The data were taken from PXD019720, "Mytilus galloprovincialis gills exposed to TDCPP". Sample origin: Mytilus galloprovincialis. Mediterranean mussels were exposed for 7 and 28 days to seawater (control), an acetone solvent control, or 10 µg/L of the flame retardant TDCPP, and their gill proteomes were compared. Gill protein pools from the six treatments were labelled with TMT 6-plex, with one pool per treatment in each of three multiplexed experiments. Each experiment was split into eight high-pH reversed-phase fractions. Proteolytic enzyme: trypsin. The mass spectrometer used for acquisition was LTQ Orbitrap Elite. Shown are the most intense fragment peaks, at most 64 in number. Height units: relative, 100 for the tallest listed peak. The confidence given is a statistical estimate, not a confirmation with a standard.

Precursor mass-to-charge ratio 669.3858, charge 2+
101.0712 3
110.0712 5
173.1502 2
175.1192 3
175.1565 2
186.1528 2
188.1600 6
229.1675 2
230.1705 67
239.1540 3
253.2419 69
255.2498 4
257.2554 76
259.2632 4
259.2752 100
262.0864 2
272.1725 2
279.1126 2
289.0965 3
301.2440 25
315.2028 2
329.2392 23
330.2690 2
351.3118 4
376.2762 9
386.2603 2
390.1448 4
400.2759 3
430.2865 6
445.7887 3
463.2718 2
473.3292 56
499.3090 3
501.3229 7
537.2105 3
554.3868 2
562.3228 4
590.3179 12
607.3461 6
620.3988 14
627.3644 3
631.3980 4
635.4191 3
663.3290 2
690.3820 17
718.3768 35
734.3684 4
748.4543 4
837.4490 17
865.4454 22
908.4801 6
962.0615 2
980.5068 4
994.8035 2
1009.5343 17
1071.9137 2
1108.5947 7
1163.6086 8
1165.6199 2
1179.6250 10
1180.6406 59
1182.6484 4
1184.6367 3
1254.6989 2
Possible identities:
1) [+229.1629]-VTC[+57.0215]QFPK[+229.1629] | 99%
Monoisotopic mass: 1336.7579 Da
Mass error: -0.6 ppm
Matched intensity: 44%
Bonds covered: 6 of 6
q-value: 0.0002
Observed mass: 1336.757 Da
Order not fixed by the main ion series: none
Interpreted peaks:
- tag ion, 230.1705
- y2, 473.3292
- b4, 718.3768
- a1, 301.2440
- b1, 329.2392
- b5, 865.4454
- a5, 837.4490
- a4, 690.3820
- y6, 1009.5343
- y3, 620.3988
- b3, 590.3179
- y1, 376.2762
- b2, 430.2865
- y5, 908.4801
- internal TC[+57.0215]Q, 390.1448
- y4, 748.4543
- a3, 562.3228
- immonium Q, 101.0712
- internal TC[+57.0215]QF, 537.2105